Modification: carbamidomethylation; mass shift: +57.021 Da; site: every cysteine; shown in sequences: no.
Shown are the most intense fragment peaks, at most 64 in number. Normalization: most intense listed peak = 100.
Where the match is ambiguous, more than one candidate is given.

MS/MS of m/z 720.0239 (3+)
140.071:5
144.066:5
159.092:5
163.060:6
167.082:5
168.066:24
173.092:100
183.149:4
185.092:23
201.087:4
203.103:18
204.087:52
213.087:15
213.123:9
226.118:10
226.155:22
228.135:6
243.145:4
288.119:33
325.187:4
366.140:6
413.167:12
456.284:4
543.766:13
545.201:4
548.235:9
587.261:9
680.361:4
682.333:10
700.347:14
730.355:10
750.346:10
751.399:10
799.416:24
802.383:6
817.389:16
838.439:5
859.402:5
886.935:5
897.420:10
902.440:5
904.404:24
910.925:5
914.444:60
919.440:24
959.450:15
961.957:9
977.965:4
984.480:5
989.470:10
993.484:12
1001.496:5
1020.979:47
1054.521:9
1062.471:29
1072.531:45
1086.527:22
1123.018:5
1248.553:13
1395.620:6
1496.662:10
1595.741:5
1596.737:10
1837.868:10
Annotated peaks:
* 902.440 = y(8)
* 989.470 = y(9) +S
* 1086.527 = y(10) +P
* 543.766 = y(10) 2+
* 680.361 = b(6)
* 751.399 = b(7) +A
* 1001.496 = b(9) +YS
* 1072.531 = b(10) +A
* 213.087 = y(2)-H2O
* 1054.521 = b(10)-H2O
* 183.149 = a(2)
* 413.167 = PDEA internal
* 456.284 = KLVD internal
Assignment: IPKPDEAYSAPSCGNKLVDP
Posterior probability: 0.90
Mods: only the fixed ones
Formula: C94H148N24O32S
Calculated monoisotopic mass: 2157.0412 Da
Precursor error: +4.0 ppm
Share of listed intensity explained: 17%
Bonds covered: 6 of 19
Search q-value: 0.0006
Taxon: Mus musculus
Observed mass: 2157.050 Da

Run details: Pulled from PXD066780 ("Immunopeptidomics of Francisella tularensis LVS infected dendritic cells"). These peptides were analyzed without prior protease digestion. Instrument = Q Exactive.